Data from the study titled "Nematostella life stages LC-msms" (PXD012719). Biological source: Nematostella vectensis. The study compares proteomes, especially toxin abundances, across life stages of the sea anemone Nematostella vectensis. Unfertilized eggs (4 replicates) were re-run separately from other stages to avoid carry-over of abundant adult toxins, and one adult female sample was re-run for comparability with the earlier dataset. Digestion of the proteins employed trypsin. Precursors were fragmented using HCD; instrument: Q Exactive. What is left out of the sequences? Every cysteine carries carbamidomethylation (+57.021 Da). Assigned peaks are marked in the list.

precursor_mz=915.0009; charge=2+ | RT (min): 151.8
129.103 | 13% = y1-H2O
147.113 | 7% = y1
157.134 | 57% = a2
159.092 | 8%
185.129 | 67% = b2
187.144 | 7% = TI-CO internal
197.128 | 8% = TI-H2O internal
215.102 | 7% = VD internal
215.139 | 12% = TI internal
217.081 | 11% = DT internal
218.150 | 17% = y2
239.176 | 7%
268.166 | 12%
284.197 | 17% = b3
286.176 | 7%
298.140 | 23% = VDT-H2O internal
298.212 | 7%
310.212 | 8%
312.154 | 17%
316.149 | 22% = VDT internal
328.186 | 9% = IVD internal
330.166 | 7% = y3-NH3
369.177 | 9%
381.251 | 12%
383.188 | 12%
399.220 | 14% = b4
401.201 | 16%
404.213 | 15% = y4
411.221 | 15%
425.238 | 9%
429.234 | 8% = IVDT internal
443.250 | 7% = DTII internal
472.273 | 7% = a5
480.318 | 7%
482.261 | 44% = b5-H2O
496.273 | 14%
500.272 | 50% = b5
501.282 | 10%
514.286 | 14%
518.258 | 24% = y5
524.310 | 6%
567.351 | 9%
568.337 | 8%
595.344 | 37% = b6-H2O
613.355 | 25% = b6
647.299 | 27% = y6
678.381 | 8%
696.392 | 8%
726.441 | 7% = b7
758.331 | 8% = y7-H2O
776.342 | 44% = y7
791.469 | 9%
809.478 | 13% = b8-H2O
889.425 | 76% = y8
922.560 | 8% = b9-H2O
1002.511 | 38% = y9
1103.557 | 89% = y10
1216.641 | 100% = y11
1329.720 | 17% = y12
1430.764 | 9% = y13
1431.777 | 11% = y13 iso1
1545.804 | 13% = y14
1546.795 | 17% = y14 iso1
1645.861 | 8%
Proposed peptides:
#1 AIVDTIITIIEENGEAK (confidence 0.99)
PTMs: none
Theoretical neutral mass: 1827.9830 Da
Explained intensity: 81%
Backbone bonds with an ion: 14 of 16
Measured neutral mass: 1827.987 Da